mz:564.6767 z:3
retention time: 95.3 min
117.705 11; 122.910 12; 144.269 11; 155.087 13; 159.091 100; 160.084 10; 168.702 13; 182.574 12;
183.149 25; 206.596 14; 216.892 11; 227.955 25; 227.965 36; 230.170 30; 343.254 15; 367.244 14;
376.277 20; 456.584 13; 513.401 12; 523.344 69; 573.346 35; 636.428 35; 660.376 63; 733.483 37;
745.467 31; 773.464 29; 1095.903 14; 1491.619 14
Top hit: (+229.16)-ITESLWPIFK(+229.16)
ID confidence: 99%
Modifications: a TMT 6/10/11-plex tag on the N-terminus and a TMT 6/10/11-plex tag on K10
Precursor mass error: +1.1 ppm
Share of listed intensity explained: 66%
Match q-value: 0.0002
Protein's organism: Drosophila melanogaster
Identified fragments: 159.091 immonium W; 230.170 intact tag; 343.254 b1; 367.244 y4++; 376.277 y1; 523.344 y2; 573.346 b3; 636.428 y3; 660.376 b4; 733.483 y4; 745.467 a5; 773.464 b5

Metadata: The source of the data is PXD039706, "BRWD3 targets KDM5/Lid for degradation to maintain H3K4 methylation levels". This one is from Drosophila melanogaster. The sample: material: embryos; time: 18-24 h after egg laying; extract: anti-HA immunoprecipitation; mixed conditions: BRWD3-HA IP and Oregon-R control IP, 3 replicates each. Digestion: trypsin. Recorded with HCD fragmentation (instrument: Orbitrap Fusion).